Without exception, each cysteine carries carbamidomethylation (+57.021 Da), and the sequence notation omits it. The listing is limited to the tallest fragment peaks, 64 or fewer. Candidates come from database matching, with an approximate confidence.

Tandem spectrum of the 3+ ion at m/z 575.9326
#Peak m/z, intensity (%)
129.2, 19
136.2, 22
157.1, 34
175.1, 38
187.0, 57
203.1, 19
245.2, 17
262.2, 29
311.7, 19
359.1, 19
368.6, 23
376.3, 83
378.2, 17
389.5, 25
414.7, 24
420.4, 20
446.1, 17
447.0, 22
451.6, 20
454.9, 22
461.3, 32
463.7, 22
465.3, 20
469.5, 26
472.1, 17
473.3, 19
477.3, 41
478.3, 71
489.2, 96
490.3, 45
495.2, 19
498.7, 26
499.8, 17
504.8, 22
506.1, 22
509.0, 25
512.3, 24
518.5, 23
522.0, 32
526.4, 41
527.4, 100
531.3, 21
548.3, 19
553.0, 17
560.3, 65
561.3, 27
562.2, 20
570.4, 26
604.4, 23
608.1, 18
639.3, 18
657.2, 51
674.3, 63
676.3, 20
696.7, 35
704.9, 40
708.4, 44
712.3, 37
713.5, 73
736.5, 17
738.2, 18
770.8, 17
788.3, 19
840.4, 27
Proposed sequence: SDIS[+79.9663]RGNQNNALNSR [90%] / S[+79.9663]DISRGNQNNALNSR [10%]
The fragments leave the site open.
Monoisotopic mass: 1724.7591 Da; Backbone bonds with an ion: 9 of 14; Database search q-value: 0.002; Measured neutral mass: 1724.776 Da
Fragment matches under the best match: 157.1: y1-H2O; 175.1: y1; 203.1: b2; 245.2: y4^2 or y2-NH3; 262.2: y2; 359.1: y3-NH3; 376.3: y3; 489.2: y4; 560.3: y5; 561.3: y5+i; 639.3: b5; 674.3: y6; 712.3: b7-H3PO4; 713.5: y13-H3PO4^2; 788.3: y7; 840.4: b8-H3PO4

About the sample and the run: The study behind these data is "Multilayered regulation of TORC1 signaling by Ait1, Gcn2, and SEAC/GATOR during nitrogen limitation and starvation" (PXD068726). This sample is of Saccharomyces cerevisiae origin. Enzymatic digestion was performed using trypsin. The instrument used was Orbitrap Fusion Lumos. The fragment scans are low resolution (about ±0.5 m/z).